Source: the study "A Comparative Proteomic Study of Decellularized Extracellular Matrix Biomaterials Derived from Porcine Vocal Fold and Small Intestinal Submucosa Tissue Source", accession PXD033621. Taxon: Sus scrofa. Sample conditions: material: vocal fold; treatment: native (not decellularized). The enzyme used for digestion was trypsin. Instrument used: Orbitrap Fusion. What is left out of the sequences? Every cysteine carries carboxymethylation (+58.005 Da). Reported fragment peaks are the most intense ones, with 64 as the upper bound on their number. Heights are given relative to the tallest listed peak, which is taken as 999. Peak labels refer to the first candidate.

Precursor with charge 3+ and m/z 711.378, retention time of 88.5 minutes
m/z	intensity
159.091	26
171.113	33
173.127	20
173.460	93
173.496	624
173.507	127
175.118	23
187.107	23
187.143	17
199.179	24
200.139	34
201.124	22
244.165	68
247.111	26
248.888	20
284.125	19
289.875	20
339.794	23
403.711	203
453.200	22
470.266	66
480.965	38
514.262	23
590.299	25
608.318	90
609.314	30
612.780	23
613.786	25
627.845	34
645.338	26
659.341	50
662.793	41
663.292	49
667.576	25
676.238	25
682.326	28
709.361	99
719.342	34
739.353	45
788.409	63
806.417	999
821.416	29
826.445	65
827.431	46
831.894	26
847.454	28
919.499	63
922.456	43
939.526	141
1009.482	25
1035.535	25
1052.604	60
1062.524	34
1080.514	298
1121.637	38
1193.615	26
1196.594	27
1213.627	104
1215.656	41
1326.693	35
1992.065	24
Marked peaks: 175.118 (y1 +R), 608.318 (y5), 709.361 (y6 +T), 806.417 (y7 +P), 403.711 (y7^2), 919.499 (y8 +I), 1080.514 (y9 +C), 826.445 (b7), 939.526 (b8 +L), 470.266 (b8^2), 1052.604 (b9 +I), 1213.627 (b10 +C), 1326.693 (b11 +I), 590.299 (y5-H2O), 788.409 (y7-H2O), 645.338 (y11-NH3^2), 1196.594 (b10-NH3)
Leading candidate: VKQENLNLICIPTSFQAR (very likely, 90%)
Modifications: only the fixed ones | Elemental formula: C93H154N26O29S | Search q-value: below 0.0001 | Neutral mass: 2131.112 Da